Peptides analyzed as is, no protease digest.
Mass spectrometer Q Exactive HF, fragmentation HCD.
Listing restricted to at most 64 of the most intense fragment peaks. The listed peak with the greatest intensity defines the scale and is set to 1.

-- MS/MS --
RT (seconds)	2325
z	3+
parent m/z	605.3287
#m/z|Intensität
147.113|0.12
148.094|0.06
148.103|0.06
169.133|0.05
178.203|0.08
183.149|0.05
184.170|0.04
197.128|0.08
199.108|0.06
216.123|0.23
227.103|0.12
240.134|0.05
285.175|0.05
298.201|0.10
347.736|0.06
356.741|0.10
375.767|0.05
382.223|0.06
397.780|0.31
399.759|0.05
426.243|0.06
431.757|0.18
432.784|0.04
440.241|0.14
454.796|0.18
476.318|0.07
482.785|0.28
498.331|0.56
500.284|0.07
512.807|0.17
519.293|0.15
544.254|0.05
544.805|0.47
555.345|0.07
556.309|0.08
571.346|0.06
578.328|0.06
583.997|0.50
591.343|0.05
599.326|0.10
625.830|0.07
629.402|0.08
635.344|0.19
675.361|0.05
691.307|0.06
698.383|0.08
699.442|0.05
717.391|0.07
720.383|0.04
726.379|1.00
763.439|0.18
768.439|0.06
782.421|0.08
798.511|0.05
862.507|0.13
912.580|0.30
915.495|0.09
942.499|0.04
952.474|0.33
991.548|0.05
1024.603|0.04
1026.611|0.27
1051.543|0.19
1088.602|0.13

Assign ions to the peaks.
y1 at 147.11 | y5 at 635.34 | y6 at 763.44 | y6++ at 382.22 | y7 at 862.51 | y7++ at 431.76 | y8 at 991.55 | y9 at 1088.60 | y9++ at 544.81 | b4 at 500.28 | b6 at 726.38 | b8 at 952.47 | b9 at 1051.54 | b12++ at 720.38 | y5-CH4SO at 571.35 | y6-CH4SO at 699.44 | y7-CH4SO at 798.51 | y7-CH4SO++ at 399.76 | y9-CH4SO at 1024.60 | y9-CH4SO++ at 512.81 | a6 at 698.38 | parent-CH4SO+++ at 584.00 | parent-H2O+++ at 599.33

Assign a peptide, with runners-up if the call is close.
(ac)-TIRSPEPEVKIM(ox)VEK, confident

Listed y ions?
y1, y5, y6, y7, y8 and y9.

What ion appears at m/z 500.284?
m/z 500.284: b4, the first 4 residues (TIRS), charge 1+.